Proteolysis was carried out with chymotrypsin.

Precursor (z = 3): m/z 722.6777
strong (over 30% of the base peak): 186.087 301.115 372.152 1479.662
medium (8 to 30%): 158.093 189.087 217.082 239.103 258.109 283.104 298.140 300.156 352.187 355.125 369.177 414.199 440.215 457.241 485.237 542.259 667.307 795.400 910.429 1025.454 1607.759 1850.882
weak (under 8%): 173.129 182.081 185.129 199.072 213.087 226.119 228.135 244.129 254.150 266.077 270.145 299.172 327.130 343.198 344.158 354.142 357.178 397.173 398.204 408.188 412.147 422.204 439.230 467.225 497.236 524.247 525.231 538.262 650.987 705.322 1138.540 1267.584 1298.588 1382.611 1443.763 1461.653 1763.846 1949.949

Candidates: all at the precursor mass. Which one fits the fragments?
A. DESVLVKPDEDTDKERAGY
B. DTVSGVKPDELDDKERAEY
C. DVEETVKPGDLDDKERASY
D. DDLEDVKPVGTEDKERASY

Answer: B (DTVSGVKPDELDDKERAEY). Matched b and y ion counts: 3 for A, 16 for B, 2 for C and 3 for D.

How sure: 98%
Fragment matches:
y_1 182.081
a_2 189.087
b_2-H2O 199.072
b_2 217.082
internal-VSG-H2O 226.119
internal-VSG 244.129
b_3-H2O 298.140
internal-VSGV 343.198
y_6 2+ 398.204
y_4 538.262
y_5 667.307
y_6 795.400
y_7 910.429
y_8 1025.454
y_9 1138.540
y_10 1267.584
y_11 1382.611
y_12-H2O 1461.653
y_12 1479.662
y_13 1607.759
y_15 1763.846
y_16 1850.882
y_17 1949.949